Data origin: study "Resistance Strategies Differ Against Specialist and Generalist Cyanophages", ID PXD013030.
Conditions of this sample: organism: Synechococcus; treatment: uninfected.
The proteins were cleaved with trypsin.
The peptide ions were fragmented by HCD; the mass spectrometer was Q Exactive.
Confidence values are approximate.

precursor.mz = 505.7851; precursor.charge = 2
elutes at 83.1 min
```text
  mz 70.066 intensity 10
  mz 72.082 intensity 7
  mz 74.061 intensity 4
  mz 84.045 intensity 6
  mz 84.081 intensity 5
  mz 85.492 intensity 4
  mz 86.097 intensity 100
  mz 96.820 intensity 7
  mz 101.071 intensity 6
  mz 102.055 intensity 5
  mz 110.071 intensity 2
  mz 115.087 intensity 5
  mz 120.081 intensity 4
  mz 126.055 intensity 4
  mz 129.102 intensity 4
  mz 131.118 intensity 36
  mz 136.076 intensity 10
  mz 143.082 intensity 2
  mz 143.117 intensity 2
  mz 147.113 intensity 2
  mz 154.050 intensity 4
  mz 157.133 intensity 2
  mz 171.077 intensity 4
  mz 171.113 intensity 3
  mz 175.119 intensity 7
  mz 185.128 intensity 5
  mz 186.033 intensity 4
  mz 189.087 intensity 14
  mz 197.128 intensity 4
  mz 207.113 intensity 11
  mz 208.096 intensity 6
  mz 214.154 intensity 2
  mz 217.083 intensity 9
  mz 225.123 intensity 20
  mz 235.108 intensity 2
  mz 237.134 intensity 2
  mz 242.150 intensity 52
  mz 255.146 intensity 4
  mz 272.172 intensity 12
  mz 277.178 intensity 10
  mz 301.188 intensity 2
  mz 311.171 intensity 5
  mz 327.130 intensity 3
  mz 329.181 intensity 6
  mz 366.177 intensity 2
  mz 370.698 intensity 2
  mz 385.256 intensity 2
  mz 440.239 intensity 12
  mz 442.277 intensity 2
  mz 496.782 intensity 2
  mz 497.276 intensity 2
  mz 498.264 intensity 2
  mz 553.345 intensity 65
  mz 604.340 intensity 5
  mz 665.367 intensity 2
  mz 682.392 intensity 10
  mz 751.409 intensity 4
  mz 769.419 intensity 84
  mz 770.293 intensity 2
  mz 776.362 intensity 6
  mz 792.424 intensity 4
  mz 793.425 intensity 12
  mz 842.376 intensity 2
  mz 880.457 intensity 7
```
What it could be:
1) LQSEPALPR (99%)
PTMs: none | Formula: C44H75N13O14 | Monoisotopic mass: 1009.5556 Da | Intensity explained: 72% | Backbone bonds with an ion: 6 of 8 | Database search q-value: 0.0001 | Residues whose order the peaks leave open: L1-Q2, P5-A6
Matched peaks:
- P immonium, 70.066
- E-H2O immonium, 84.045
- L/I immonium, 86.097
- Q immonium, 101.071
- E immonium, 102.055
- int(AL-CO), 157.133
- y1, 175.119
- int(AL), 185.128
- int(SE-CO), 189.087
- a2, 214.154
- int(SE), 217.083
- b2-NH3, 225.123
- b2, 242.150
- y2-NH3, 255.146
- y2, 272.172
- y5++, 277.178
- a3, 301.188
- b3-H2O, 311.171
- b3, 329.181
- y3, 385.256
- y8-H2O++, 440.239
- prec-H2O++, 496.782
- prec-NH3++, 497.276
- y5, 553.345
- y6-NH3, 665.367
- y6, 682.392
- y7-H2O, 751.409
- y7, 769.419
- y8-NH3, 880.457